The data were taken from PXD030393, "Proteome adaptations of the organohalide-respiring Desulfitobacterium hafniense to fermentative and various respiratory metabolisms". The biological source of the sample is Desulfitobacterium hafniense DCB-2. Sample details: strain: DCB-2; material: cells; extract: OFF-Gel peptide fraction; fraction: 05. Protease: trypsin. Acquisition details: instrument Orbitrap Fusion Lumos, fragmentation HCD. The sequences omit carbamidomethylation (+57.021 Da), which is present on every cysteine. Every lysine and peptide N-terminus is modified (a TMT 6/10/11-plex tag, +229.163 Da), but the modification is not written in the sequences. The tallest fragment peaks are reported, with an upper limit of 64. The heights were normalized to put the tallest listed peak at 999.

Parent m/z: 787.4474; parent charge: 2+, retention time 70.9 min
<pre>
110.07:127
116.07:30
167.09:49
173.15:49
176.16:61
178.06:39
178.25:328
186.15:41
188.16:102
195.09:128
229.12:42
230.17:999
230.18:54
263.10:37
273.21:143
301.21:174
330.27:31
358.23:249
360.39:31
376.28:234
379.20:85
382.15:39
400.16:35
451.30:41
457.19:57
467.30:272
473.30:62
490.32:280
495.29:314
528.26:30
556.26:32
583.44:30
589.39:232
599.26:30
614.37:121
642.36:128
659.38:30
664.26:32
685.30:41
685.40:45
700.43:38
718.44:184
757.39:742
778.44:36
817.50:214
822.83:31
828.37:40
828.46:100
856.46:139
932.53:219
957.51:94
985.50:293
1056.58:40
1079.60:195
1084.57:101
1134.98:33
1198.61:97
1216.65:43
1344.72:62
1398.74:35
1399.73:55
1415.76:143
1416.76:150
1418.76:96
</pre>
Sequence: AGHFDVEVNK (prob. 99%)
Chemical formula: C65[13C]8H114N16[15N]2O20
Calculated mass: 1572.8666 Da
Intensity explained: 78%
Backbone bonds with an ion: 9 of 9
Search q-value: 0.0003
From protein: Adenosylhomocysteinase (ahcY, B8G010)
Organism: Desulfitobacterium hafniense
Precursor neutral mass: 1572.880 Da
Residues the ladder does not order: none
Fragment assignments:
mz,ion
110.07,immonium H
167.09,internal GH-CO
195.09,internal GH
229.12,internal VE
230.17,intact tag
263.10,internal FD
273.21,a1
301.21,b1
358.23,b2
376.28,y1
379.20,b5++
400.16,internal HFD
457.19,internal GHFD
467.30,a3
473.30,y2-NH3
490.32,y2
495.29,b3
589.39,y3
614.37,a4
642.36,b4
700.43,y4-H2O
718.44,y4
757.39,b5
778.44,parent-H2O++
817.50,y5
828.46,a6
856.46,b6
932.53,y6
957.51,a7
985.50,b7
1056.58,a8
1079.60,y7
1084.57,b8
1198.61,b9
1216.65,y8